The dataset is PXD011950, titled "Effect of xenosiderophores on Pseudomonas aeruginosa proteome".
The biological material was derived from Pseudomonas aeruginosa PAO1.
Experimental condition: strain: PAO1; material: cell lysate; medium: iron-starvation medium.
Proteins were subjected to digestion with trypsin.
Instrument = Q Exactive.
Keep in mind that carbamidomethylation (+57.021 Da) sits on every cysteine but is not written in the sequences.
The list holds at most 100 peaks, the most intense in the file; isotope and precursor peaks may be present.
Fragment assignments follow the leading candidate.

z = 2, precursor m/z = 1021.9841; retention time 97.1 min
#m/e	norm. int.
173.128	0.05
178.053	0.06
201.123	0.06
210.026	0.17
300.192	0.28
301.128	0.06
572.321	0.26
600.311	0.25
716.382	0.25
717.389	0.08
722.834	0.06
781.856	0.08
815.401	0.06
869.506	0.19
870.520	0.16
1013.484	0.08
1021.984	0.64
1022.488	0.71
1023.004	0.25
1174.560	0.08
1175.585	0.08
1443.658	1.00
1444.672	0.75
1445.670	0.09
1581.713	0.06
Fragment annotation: 716.382 -> y5, 1174.560 -> y10, 1443.658 -> y13, 201.123 -> b2, 300.192 -> b3, 600.311 -> b5, 781.856 -> y14-H2O 2+, 173.128 -> a2, 572.321 -> a5, 1021.984 -> precursor 2+, 301.128 -> internal YH, 717.389 -> y5 13C, 1022.488 -> precursor 2+ 13C, 1444.672 -> y13 13C, 1445.670 -> y13 13C2
Ranked matches: {"SIVYHPGDASANDWLNQR": "90%"}
Calculated monoisotopic mass: 2041.9606 Da; Intensity explained: 80%; Cleavages seen: 5 of 17; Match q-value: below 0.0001; From protein: Probable carbamoyl transferase (PA2069, Q9I246); Species: Pseudomonas aeruginosa; Order not fixed by the main ion series: S1-I2, Y4-H5, P6-D8, A9-D13, W14-R18